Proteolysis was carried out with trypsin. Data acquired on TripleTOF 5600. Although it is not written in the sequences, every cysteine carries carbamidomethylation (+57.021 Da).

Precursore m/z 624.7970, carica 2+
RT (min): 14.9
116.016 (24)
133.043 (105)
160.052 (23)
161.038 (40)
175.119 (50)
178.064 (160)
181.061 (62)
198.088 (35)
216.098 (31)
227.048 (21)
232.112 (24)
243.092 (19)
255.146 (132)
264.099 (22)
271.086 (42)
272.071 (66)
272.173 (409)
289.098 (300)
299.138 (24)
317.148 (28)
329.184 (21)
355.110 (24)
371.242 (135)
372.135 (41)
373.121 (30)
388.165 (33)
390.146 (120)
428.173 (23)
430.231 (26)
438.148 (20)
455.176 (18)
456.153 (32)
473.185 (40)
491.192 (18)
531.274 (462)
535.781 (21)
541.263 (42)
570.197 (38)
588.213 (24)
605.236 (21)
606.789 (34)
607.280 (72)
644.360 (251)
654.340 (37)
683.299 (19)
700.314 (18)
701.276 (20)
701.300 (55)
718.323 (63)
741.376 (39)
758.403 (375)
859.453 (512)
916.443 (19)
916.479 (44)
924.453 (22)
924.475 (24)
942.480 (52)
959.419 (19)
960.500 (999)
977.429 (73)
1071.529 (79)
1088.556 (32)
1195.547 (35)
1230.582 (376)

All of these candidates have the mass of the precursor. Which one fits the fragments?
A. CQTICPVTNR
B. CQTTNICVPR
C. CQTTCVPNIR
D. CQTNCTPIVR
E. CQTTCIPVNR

The answer is CQTTNICVPR, option B. Ion matches (b and y): 7 for A, 16 for B, 9 for C, 7 for D and 9 for E.

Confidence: 0.99
Interpreted peaks:
| m/z | ion |
|---|---|
| 960.500 | y(8)+ |
| 859.453 | y(7)+ |
| 531.274 | y(4)+ |
| 272.173 | y(2)+ |
| 758.403 | y(6)+ |
| 289.098 | b(2)+ |
| 644.360 | y(5)+ |
| 371.242 | y(3)+ |
| 255.146 | y(2)-NH3+ |
| 390.146 | b(3)+ |
| 133.043 | a(1)+ |
| 1071.529 | y(9)-NH3+ |
| 977.429 | b(8)+ |
| 272.071 | b(2)-NH3+ |
| 718.323 | b(6)+ |
| 701.300 | b(6)-NH3+ |
| 942.480 | y(8)-H2O+ |
| 175.119 | y(1)+ |
| 271.086 | b(2)-H2O+ |
| 372.135 | b(3)-H2O+ |
| 473.185 | b(4)-H2O+ |
| 741.376 | y(6)-NH3+ |
| 198.088 | int. TN-H2O |
| 388.165 | int. NIC |
| 1088.556 | y(9)+ |
| 216.098 | int. TN |
| 373.121 | b(3)-NH3+ |
| 317.148 | int. TTN |
| 430.231 | y(7)++ |
| 588.213 | b(5)-NH3+ |
| 299.138 | int. TTN-H2O |
| 605.236 | b(5)+ |
| 535.781 | y(9)-H2O++ |
| 329.184 | int. TNI |
| 959.419 | b(8)-H2O+ |
| 700.314 | b(6)-H2O+ |
| 491.192 | b(4)+ |